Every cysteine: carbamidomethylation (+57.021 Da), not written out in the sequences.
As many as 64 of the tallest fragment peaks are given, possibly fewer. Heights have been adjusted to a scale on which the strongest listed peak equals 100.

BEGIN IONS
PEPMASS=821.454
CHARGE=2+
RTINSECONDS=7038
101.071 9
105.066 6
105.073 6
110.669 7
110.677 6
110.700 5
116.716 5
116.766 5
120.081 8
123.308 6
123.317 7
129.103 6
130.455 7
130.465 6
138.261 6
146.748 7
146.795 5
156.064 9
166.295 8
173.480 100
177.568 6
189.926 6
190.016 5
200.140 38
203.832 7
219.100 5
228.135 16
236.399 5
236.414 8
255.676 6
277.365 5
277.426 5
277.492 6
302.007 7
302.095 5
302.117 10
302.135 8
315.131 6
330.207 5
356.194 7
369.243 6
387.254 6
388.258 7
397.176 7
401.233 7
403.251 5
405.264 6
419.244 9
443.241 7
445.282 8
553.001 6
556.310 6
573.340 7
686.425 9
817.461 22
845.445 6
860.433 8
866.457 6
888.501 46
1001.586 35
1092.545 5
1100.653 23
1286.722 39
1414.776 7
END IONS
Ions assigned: 388.258 [y4], 445.282 [y5 +G], 573.340 [y6 +Q], 686.425 [y7 +I], 817.461 [y8 +M], 888.501 [y9 +A], 1001.586 [y10 +L], 1100.653 [y11 +V], 1286.722 [y13 +GE], 1414.776 [y14 +Q], 228.135 [b2 +NL], 356.194 [b3 +Q], 129.103 [y1-H2O], 556.310 [y6-NH3], 200.140 [a2], 315.131 [internal QGE], 101.071 [imm(Q)]
Possible peptides:
1. NLQGEVLAMIQGAGLK [confident]
Modifications: none
Elemental formula: C71H124N20O22S
Bonds covered: 10 of 15
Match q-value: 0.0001
Organism: Nitratidesulfovibrio vulgaris
Precursor neutral mass: 1640.893 Da
Order not fixed by the main ion series: N1-L2, G4-E5, A13-K16

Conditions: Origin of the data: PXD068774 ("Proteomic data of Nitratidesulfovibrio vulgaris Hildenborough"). The specimen is from Nitratidesulfovibrio vulgaris str. Hildenborough. The sample: strain: Hildenborough DSM 644; material: whole cell pellet; treatment: no sulfamethoxazole; dose: 0 µM; medium: hydrogen, acetate, sulfate; time: day 31, late stationary phase; extract: tryptic digest of crude extract. The peptides result from digestion with trypsin. Run on Orbitrap Fusion, fragmented with HCD.